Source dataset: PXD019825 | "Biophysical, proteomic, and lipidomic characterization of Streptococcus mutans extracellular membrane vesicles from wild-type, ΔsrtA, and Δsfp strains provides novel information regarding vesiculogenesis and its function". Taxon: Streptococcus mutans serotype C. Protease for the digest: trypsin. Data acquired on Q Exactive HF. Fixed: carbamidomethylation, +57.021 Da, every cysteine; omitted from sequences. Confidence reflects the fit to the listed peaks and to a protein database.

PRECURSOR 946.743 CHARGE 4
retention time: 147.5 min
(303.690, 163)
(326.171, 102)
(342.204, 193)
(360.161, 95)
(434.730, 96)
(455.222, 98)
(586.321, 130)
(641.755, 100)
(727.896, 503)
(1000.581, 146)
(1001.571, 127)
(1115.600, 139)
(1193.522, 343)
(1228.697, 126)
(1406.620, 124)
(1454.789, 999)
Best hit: EALSKYEEENPDLIILDLMLPELDGLEVAKEVR
Conf.: 60%
Explained peaks:
(303.690, 163) [?]
(326.171, 102) [PDL internal]
(342.204, 193) [DLI internal]
(360.161, 95) [DLM internal]
(434.730, 96) [?]
(455.222, 98) [?]
(586.321, 130) [?]
(641.755, 100) [?]
(727.896, 503) [y13^2]
(1000.581, 146) [y9]
(1001.571, 127) [?]
(1115.600, 139) [y10]
(1193.522, 343) [b10]
(1228.697, 126) [y11]
(1406.620, 124) [?]
(1454.789, 999) [y13]